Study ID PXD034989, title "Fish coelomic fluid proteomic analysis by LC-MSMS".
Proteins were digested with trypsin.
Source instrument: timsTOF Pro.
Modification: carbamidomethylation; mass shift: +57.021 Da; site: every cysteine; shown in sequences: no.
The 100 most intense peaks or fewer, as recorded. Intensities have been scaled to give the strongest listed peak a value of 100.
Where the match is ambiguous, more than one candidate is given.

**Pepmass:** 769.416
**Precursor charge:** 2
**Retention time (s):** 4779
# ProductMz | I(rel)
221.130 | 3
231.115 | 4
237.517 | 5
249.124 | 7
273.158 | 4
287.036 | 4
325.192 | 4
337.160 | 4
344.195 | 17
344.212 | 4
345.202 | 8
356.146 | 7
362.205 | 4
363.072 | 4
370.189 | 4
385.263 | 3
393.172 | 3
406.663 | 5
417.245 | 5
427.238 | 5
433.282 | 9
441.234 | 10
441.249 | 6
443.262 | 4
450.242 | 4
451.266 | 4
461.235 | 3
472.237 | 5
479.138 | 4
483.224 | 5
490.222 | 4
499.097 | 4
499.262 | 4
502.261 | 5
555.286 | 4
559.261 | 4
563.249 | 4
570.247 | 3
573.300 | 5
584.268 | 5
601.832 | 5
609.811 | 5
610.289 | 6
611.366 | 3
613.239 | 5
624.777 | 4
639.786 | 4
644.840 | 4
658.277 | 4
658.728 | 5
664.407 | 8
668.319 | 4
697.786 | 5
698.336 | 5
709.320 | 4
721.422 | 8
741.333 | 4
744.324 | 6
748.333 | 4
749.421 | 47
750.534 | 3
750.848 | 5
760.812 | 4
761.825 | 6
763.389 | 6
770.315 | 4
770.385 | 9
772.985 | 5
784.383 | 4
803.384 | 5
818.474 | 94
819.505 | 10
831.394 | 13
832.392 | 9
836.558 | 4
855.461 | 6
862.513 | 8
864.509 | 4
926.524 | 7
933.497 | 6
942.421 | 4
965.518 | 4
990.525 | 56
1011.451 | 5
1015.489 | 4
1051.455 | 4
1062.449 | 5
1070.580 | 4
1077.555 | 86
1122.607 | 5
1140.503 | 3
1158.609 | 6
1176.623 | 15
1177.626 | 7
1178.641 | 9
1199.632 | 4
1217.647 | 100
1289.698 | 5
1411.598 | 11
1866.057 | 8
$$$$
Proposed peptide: FTIVSGDPGGLFTVK, very strong, 99%
Modifications: none | Share of listed intensity explained: 38% | Bonds covered: 8 of 14 | Precursor neutral mass: 1536.817 Da | Residues the ladder does not order: F1-T2, G10-K15
Explained peaks:
  818.474 y8
  1077.555 y11
  990.525 y10
  344.195 b3-H2O
  1176.623 y12
  721.422 y7
  664.407 y6
  345.202 b3-H2O isotope
  1177.626 y12 isotope
  249.124 b2
  1158.609 y12-H2O
  933.497 y9
  1289.698 y13
  573.300 int. PGGLFT
  231.115 b2-H2O
  362.205 b3
  443.262 b4-H2O
  221.130 a2